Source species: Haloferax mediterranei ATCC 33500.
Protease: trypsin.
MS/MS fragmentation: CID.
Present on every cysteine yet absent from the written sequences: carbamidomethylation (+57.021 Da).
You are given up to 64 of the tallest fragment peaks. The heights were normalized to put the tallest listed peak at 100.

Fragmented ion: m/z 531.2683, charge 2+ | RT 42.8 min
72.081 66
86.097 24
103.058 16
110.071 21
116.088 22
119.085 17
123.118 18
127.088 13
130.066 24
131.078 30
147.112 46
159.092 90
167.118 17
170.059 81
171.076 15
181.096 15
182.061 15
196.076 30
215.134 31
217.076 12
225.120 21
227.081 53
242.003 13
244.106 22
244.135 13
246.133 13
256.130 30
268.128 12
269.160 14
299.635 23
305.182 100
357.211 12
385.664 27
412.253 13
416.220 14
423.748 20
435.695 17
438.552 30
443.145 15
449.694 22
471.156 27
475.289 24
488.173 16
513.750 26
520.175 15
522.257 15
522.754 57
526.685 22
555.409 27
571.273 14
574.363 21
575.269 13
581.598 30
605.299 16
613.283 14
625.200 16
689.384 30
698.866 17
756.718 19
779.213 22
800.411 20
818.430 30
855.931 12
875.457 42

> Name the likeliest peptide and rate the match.
* WGEDVGIASK (confidence 0.99)

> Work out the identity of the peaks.
immonium V = 72.081, immonium L/I = 86.097, y1 = 147.112, immonium W = 159.092, b2 = 244.106, y3 = 305.182, y5 = 475.289, b4 = 488.173, precursor-H2O^2 = 522.257, precursor-NH3^2 = 522.754, y6 = 574.363, y7 = 689.384, y8-H2O = 800.411, y8 = 818.430, y9 = 875.457

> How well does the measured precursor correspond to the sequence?
The error is +2.9 ppm relative to the theoretical m/z of 531.2667.

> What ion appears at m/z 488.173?
The peak at m/z 488.173 comes from b4, that is, the first 4 residues (WGED), charge 1+.

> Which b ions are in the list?
b2 and b4.